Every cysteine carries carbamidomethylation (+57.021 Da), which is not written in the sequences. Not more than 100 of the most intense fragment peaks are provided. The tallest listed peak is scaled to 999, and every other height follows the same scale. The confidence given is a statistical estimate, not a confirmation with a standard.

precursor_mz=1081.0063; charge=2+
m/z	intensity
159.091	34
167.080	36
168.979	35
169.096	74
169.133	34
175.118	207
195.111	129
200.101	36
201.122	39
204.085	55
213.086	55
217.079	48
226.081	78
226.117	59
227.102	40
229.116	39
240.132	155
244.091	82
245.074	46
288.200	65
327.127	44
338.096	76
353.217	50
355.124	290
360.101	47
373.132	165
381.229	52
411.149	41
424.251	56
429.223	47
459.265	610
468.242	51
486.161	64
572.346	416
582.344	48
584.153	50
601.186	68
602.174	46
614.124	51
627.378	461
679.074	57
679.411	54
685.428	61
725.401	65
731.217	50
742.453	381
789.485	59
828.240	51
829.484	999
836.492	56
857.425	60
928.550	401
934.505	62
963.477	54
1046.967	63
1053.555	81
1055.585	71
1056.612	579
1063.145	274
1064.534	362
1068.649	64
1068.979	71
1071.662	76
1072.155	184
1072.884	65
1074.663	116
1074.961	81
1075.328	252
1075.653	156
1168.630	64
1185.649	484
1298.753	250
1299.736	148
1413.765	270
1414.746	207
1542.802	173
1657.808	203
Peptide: ENEMDEN(deam)LEQVSGIIGNLR 0.98
Molecular formula: C88H145N25O36S
Calculated mass: 2160.0005 Da
Observed mass: 2159.998 Da
Order taken from the database: E1-N2, M4-D5, N7-L8, G16-N17
Peak assignments:
175.12,y(1)
201.12,int(N(deam)L-CO)
217.08,int(DE-CO)
226.08,b(2)-H2O
229.12,int(N(deam)L)
244.09,b(2)
245.07,int(DE)
288.20,y(2)
355.12,b(3)-H2O
360.10,int(DEN(deam))
373.13,b(3)
459.27,y(4)
486.16,b(4)-H2O
572.35,y(5)
601.19,b(5)-H2O
602.17,b(5)-NH3
685.43,y(6)
731.22,b(6)-NH3
742.45,y(7)
829.48,y(8)
928.55,y(9)
1056.61,y(10)
1168.63,y(11)-NH3
1185.65,y(11)
1413.77,y(13)
1542.80,y(14)

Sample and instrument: The study's record names Macaca mulatta and Rattus norvegicus. Recorded for this sample: material: dorsolateral prefrontal cortex; time: 28.6 years of age; age group: aged; extract: heat-stable fraction, total lysate (unenriched). The digestion used trypsin. Recorded on Q Exactive.